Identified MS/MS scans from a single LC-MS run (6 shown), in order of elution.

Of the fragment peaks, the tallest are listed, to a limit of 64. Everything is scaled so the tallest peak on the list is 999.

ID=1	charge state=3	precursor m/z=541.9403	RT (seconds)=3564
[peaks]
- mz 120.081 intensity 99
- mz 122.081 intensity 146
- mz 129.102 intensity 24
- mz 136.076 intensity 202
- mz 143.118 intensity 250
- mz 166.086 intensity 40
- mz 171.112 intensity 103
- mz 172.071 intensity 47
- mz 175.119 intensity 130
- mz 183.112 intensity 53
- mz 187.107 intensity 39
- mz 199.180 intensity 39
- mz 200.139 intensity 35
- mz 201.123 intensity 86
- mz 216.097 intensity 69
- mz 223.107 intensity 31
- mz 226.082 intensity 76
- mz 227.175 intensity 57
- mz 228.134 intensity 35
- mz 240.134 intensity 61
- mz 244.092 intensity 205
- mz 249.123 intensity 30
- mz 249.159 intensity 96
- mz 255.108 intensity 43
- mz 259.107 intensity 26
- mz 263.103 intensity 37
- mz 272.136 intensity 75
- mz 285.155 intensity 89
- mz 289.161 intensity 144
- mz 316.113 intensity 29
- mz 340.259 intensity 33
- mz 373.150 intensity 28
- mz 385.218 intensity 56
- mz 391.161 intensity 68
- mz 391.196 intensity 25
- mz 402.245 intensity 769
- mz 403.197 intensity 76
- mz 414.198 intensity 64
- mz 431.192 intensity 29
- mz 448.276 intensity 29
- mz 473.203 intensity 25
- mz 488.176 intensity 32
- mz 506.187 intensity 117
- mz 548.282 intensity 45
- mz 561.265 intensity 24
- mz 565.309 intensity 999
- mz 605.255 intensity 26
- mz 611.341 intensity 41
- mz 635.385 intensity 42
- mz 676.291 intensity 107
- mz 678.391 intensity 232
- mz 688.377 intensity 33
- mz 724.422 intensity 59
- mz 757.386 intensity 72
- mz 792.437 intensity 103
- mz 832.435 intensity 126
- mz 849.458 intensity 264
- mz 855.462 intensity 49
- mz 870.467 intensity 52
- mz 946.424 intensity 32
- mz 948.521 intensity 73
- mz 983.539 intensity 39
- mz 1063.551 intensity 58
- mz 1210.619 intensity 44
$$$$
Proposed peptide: AVNEFDVGNLYLNR 99%
Modified residues: none; Bonds covered: 12 of 13; Protein match: 1-pyrroline-5-carboxylate dehydrogenase (rocA, P63939); Location: 458-471
Peaks accounted for: 120.081 -> Imm-F, 136.076 -> Imm-Y, 143.118 -> a2, 171.112 -> b2, 172.071 -> int(GN), 175.119 -> y1, 200.139 -> int(NL-CO), 216.097 -> int(NE-CO), 226.082 -> int(NE-H2O), 228.134 -> int(NL), 244.092 -> int(NE), 263.103 -> int(FD), 272.136 -> y2-NH3, 285.155 -> b3, 289.161 -> y2, 373.150 -> int(NEF-H2O), 385.218 -> y3-NH3, 391.161 -> int(NEF), 391.196 -> int(NLY), 402.245 -> y3, 414.198 -> b4, 506.187 -> int(NEFD), 548.282 -> y4-NH3, 561.265 -> b5, 565.309 -> y4, 676.291 -> b6, 678.391 -> y5, 792.437 -> y6, 832.435 -> y7-NH3, 849.458 -> y7, 946.424 -> b9, 948.521 -> y8, 1063.551 -> y9, 1210.619 -> y10

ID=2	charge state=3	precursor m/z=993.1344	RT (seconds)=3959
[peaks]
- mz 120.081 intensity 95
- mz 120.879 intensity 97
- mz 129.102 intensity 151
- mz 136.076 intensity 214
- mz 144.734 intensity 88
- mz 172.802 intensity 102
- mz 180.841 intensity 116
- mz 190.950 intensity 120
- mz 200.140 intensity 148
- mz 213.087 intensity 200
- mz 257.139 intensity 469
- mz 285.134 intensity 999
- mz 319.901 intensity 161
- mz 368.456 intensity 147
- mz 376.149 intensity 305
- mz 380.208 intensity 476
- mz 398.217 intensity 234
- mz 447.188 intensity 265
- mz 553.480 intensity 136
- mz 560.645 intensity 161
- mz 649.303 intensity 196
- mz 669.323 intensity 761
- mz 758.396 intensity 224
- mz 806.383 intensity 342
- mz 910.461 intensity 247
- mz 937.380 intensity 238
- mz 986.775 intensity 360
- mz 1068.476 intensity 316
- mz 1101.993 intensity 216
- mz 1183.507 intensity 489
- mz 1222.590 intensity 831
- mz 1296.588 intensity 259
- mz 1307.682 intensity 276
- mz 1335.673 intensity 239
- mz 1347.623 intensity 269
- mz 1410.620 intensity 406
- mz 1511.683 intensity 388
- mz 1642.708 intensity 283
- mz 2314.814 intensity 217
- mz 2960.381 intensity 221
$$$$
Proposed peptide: HFLSYKPDYAIMTNIDFDHPDYFK 90%
Modified residues: none; Bonds covered: 11 of 23
Peaks accounted for: 120.081 -> Imm-F, 129.102 -> y1-H2O, 136.076 -> Imm-Y, 213.087 -> int(PD), 257.139 -> a2, 285.134 -> b2, 376.149 -> int(PDY), 380.208 -> b3-H2O, 398.217 -> b3, 447.188 -> int(PDYA), 669.323 -> y5, 758.396 -> b6-H2O, 806.383 -> y6, 1068.476 -> y8, 1183.507 -> y9, 1222.590 -> b10, 1296.588 -> y10, 1307.682 -> a11, 1335.673 -> b11, 1410.620 -> y11, 1511.683 -> y12, 1642.708 -> y13

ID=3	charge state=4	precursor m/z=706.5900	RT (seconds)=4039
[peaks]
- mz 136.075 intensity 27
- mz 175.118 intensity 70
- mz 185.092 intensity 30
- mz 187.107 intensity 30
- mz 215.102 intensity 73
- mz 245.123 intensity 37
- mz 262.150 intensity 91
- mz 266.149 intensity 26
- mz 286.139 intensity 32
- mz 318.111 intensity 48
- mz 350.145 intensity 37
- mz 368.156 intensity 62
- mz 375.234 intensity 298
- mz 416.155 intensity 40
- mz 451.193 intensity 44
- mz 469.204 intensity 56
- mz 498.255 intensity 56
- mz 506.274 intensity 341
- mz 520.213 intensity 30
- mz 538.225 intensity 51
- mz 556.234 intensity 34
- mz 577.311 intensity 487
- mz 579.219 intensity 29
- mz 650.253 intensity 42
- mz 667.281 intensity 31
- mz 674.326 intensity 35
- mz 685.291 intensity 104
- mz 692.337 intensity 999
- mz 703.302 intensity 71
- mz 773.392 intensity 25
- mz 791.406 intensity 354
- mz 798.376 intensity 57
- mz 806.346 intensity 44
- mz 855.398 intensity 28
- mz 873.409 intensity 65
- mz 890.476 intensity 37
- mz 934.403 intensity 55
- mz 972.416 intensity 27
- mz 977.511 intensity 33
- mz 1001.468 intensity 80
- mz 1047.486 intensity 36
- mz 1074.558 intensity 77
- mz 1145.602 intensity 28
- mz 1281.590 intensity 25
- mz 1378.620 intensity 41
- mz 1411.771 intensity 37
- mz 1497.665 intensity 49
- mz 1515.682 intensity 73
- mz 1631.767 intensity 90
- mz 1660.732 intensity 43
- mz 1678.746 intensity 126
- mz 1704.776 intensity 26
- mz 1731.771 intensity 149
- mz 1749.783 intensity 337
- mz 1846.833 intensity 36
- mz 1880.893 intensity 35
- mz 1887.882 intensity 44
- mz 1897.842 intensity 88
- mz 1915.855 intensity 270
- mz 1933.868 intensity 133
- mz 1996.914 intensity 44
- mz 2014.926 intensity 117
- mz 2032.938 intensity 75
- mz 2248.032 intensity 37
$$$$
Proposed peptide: ETHTSFLGAGVYDHYAPSVVDAMISR 99%
Modified residues: none; Bonds covered: 19 of 25; Protein match: Probable glycine dehydrogenase (decarboxylating) subunit 1 (gcvPA, P64217); Location: 68-93
Peaks accounted for: 136.075 -> Imm-Y, 175.118 -> y1, 185.092 -> int(PS), 187.107 -> int(SV), 215.102 -> int(VD), 245.123 -> y2-NH3, 262.150 -> y2, 286.139 -> int(VDA), 318.111 -> int(DAM), 350.145 -> b3-H2O, 368.156 -> b3, 375.234 -> y3, 416.155 -> int(YDH), 451.193 -> b4-H2O, 469.204 -> b4, 498.255 -> int(PSVVD), 506.274 -> y4, 538.225 -> b5-H2O, 556.234 -> b5, 577.311 -> y5, 579.219 -> int(YDHY), 674.326 -> y6-H2O, 685.291 -> b6-H2O, 692.337 -> y6, 703.302 -> b6, 773.392 -> y7-H2O, 791.406 -> y7, 798.376 -> b7-H2O, 855.398 -> b8-H2O, 873.409 -> b8, 890.476 -> y8, 977.511 -> y9, 1001.468 -> b10, 1074.558 -> y10, 1145.602 -> y11, 1281.590 -> b24++, 1378.620 -> b13, 1497.665 -> b14-H2O, 1515.682 -> b14, 1660.732 -> b15-H2O, 1678.746 -> b15, 1731.771 -> b16-H2O, 1749.783 -> b16, 1846.833 -> b17, 1915.855 -> b18-H2O, 1933.868 -> b18, 2014.926 -> b19-H2O, 2032.938 -> b19

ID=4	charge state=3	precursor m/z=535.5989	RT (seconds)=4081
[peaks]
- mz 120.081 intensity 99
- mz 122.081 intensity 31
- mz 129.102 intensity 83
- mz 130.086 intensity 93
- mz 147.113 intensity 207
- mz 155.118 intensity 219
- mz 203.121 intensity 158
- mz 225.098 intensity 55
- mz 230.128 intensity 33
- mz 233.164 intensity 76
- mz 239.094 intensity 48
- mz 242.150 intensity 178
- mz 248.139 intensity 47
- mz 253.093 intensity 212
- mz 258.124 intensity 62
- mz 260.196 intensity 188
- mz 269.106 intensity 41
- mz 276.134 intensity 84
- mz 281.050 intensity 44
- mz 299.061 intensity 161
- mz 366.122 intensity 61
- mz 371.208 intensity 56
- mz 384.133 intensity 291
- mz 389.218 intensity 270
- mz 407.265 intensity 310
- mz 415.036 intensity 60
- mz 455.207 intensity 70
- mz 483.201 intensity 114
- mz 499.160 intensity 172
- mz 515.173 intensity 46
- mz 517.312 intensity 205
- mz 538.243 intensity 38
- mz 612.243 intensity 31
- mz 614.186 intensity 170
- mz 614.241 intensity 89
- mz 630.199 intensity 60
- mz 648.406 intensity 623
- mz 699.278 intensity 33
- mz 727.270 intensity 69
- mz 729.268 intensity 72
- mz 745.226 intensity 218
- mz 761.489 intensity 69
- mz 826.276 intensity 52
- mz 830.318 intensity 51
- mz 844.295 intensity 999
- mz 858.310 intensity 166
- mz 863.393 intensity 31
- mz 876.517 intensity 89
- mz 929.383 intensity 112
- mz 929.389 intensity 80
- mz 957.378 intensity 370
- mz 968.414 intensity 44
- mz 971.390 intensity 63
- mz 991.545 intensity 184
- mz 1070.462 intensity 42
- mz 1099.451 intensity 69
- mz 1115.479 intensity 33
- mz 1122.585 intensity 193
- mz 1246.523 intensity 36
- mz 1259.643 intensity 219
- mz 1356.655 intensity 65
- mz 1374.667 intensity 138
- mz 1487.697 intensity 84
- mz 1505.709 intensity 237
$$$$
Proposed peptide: VMDHMDDIIQFIK 99%
Modified residues: none; Bonds covered: 12 of 12; Protein match: Cysteine--tRNA ligase (cysS, Q932G0); Location: 114-126
Peaks accounted for: 120.081 -> Imm-F, 129.102 -> y1-H2O, 130.086 -> y1-NH3, 147.113 -> y1, 203.121 -> a2, 225.098 -> int(DH-CO), 242.150 -> int(IQ), 248.139 -> int(QF-CO), 253.093 -> int(DH), 260.196 -> y2, 269.106 -> int(HM), 276.134 -> int(QF), 384.133 -> int(MDH), 389.218 -> int(IQF), 407.265 -> y3, 455.207 -> a4, 483.201 -> b4, 499.160 -> int(DHMD), 515.173 -> int(MDHM), 517.312 -> y4-H2O, 614.241 -> b5, 648.406 -> y5, 729.268 -> b6, 761.489 -> y6, 826.276 -> b7-H2O, 844.295 -> b7, 876.517 -> y7, 929.383 -> a8, 957.378 -> b8, 991.545 -> y8, 1070.462 -> b9, 1122.585 -> y9, 1259.643 -> y10, 1356.655 -> y11-H2O, 1374.667 -> y11, 1487.697 -> y12-H2O, 1505.709 -> y12

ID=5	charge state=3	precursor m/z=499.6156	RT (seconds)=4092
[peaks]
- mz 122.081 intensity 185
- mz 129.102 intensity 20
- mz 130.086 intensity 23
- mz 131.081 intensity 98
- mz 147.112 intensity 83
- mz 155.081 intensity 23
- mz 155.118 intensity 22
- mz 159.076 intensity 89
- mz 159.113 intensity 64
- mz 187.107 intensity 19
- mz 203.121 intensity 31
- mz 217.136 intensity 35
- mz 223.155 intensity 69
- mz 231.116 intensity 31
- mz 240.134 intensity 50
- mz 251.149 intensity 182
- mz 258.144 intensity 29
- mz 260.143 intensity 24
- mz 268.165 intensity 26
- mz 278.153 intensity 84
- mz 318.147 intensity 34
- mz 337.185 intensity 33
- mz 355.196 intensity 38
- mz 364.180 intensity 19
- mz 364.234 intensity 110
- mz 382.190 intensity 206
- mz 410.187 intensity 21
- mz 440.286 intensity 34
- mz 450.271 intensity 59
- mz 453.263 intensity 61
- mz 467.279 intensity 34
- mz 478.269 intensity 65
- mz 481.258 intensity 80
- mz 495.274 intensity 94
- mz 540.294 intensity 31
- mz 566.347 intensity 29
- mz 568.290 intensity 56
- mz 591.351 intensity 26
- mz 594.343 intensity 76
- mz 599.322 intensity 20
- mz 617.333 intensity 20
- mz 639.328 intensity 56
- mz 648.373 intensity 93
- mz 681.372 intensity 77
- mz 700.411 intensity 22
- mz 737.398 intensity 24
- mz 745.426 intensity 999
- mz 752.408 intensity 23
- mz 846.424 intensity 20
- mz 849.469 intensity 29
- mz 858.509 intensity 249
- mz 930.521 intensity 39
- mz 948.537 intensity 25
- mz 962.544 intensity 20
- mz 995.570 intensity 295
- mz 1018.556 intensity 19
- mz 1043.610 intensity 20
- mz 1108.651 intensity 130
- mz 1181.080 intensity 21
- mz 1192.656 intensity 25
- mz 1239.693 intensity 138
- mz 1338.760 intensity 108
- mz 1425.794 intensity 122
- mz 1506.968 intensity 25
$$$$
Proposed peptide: ASVMLHLPGLSIMK 99%
Modified residues: none; Bonds covered: 12 of 13; Protein match: Protein-arginine kinase (mcsB, P65205); Location: 167-180
Peaks accounted for: 129.102 -> y1-H2O, 130.086 -> y1-NH3, 131.081 -> a2, 147.112 -> y1, 155.081 -> int(PG), 159.076 -> b2, 159.113 -> int(SV-CO), 187.107 -> int(SV), 203.121 -> int(VM-CO), 223.155 -> int(LH-CO), 231.116 -> int(VM), 240.134 -> b3-H2O, 251.149 -> int(LH), 258.144 -> b3, 260.143 -> y2-H2O, 268.165 -> int(LPG), 278.153 -> y2, 318.147 -> int(SVM), 355.196 -> int(PGLS), 364.234 -> int(LHL), 382.190 -> int(MLH), 478.269 -> y4, 481.258 -> int(VMLH), 495.274 -> int(MLHL), 591.351 -> y5, 599.322 -> int(PGLSIM), 639.328 -> b6, 648.373 -> y6, 745.426 -> y7, 752.408 -> b7, 849.469 -> b8, 858.509 -> y8, 995.570 -> y9, 1108.651 -> y10, 1239.693 -> y11, 1338.760 -> y12, 1425.794 -> y13

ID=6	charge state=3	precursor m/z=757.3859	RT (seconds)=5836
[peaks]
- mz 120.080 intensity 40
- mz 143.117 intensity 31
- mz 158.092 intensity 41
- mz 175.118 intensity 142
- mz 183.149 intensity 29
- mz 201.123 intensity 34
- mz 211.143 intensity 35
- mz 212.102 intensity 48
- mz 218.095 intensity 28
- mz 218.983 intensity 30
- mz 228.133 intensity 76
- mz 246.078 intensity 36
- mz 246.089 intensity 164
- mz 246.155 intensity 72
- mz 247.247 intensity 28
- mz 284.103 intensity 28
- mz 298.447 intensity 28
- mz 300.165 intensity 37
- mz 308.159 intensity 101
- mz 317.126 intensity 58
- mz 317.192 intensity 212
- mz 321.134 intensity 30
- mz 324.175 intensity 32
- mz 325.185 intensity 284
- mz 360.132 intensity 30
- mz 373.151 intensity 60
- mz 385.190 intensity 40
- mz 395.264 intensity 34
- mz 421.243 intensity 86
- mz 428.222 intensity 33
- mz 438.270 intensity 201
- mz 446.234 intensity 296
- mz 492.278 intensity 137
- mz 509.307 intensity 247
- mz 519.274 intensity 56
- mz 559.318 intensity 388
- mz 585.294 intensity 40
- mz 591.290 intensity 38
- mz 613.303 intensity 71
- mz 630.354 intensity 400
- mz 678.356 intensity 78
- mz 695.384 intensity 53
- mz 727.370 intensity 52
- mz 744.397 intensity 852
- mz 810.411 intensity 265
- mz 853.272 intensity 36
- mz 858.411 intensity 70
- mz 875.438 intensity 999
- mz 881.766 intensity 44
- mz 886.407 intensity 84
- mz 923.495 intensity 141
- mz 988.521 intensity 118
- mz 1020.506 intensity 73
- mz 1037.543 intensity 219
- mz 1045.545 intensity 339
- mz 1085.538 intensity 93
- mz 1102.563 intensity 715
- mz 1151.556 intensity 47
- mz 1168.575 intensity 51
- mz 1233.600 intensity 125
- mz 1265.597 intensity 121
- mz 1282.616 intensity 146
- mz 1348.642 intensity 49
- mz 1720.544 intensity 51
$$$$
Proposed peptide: NPILAWDLNMGGLMNALEAAR 99%
Modified residues: none; Bonds covered: 19 of 20; Protein match: Uncharacterized epimerase/dehydratase SAV0553 (SAV0553, Q99W56); Location: 86-106
Peaks accounted for: 158.092 -> y1-NH3, 175.118 -> y1, 183.149 -> int(PI-CO), 211.143 -> int(PI), 212.102 -> b2, 218.095 -> int(NM-CO), 228.133 -> int(LN), 246.089 -> int(NM), 246.155 -> y2, 300.165 -> y3-NH3, 308.159 -> b3-NH3, 317.126 -> int(MNA), 317.192 -> y3, 325.185 -> b3, 360.132 -> int(NMGG), 373.151 -> int(AWD), 395.264 -> int(PILA), 421.243 -> b4-NH3, 428.222 -> y4-H2O, 438.270 -> b4, 446.234 -> y4, 492.278 -> b5-NH3, 509.307 -> b5, 559.318 -> y5, 630.354 -> y6, 678.356 -> b6-NH3, 695.384 -> b6, 727.370 -> y7-NH3, 744.397 -> y7, 810.411 -> b7, 858.411 -> y8-NH3, 875.438 -> y8, 923.495 -> b8, 988.521 -> y9, 1020.506 -> b9-NH3, 1037.543 -> b9, 1045.545 -> y10, 1085.538 -> y11-NH3, 1102.563 -> y11, 1151.556 -> b10-NH3, 1168.575 -> b10, 1233.600 -> y12, 1265.597 -> b12-NH3, 1282.616 -> b12

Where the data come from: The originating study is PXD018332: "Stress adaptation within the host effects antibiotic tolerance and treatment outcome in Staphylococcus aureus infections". The sample originates from Staphylococcus aureus. The study asks how host-mediated stress (acidic pH, neutrophils, murine abscesses) and antibiotic treatment promote antibiotic-tolerant persisters in Staphylococcus aureus. Proteomics of insoluble protein fractions was used to link protein aggregation with dormancy and regrowth. Sample conditions: extract: insoluble protein fraction, trypsin digest. Proteolysis: trypsin. Data were collected on Q Exactive.